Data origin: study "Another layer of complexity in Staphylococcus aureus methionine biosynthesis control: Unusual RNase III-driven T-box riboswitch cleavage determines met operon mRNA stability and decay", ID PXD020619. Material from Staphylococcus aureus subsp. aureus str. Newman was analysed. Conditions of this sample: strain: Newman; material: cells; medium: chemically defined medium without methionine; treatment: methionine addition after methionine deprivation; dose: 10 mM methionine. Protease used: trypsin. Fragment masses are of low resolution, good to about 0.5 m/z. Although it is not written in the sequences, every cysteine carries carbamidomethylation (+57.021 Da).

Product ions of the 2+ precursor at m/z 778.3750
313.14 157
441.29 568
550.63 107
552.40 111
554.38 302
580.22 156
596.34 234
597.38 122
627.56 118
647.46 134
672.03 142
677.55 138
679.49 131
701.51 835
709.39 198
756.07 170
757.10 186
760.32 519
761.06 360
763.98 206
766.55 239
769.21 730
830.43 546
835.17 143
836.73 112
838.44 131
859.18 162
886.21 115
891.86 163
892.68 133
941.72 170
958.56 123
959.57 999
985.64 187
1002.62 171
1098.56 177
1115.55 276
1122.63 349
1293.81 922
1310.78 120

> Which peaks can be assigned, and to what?
313.14 is y_2, 441.29 is y_3, 554.38 is y_4, 580.22 is b_5-NH3, 647.46 is y_10^2+, 701.51 is y_5, 709.39 is b_6-NH3, 769.21 is parent-H2O^2+, 830.43 is y_6, 838.44 is b_7-NH3, 959.57 is y_7, 1002.62 is b_8, 1098.56 is b_9-NH3, 1115.55 is b_9, 1122.63 is y_8, 1293.81 is y_10

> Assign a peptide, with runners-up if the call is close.
YVGNYEEFIQQR(+10.01) - 0.99

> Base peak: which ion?
That peak, m/z 959.57, is y_7: the last 7 residues (EEFIQQR), charge 1+.